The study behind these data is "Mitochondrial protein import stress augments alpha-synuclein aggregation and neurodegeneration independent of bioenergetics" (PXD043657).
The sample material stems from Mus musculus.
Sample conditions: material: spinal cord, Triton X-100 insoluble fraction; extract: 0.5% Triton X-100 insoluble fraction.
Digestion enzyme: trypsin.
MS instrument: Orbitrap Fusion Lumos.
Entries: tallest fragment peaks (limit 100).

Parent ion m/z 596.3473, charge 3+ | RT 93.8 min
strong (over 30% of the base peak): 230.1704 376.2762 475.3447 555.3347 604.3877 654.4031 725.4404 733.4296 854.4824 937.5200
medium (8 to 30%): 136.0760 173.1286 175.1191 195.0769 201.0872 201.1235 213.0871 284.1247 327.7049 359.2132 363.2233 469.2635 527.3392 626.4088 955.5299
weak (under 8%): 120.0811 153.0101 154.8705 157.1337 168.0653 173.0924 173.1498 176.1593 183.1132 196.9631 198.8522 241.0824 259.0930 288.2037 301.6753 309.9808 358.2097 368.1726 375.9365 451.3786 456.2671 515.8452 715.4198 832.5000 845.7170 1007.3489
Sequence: [TMT6plex]-EPVVAETVEEVK[TMT6plex], 0.99
Mods: a TMT 6/10/11-plex tag on the N-terminus and a TMT 6/10/11-plex tag on K12 | Monoisotopic mass: 1786.0130 Da | Share of listed intensity explained: 80% | Bond coverage: 11 of 11 | Source protein: Large ribosomal subunit protein mL50 (Mrpl50, Q8VDT9) | Location: 35-46
Fragment assignments: 376.28 is y1; 475.34 is y2; 604.39 is y3; 733.43 is y4; 832.50 is y5; 359.21 is b1; 456.27 is b2; 555.33 is b3; 654.40 is b4; 725.44 is b5; 854.48 is b6; 955.53 is b7; 715.42 is y4-H2O; 358.21 is y4-H2O^2+; 937.52 is b7-H2O; 527.34 is a3; 626.41 is a4; 173.09 is internal-AE-CO; 173.13 is internal-TV-CO; 183.11 is internal-TV-H2O; 201.09 is internal-AE; 201.12 is internal-TV; 241.08 is internal-EE-H2O; 259.09 is internal-EE; 230.17 is intact tag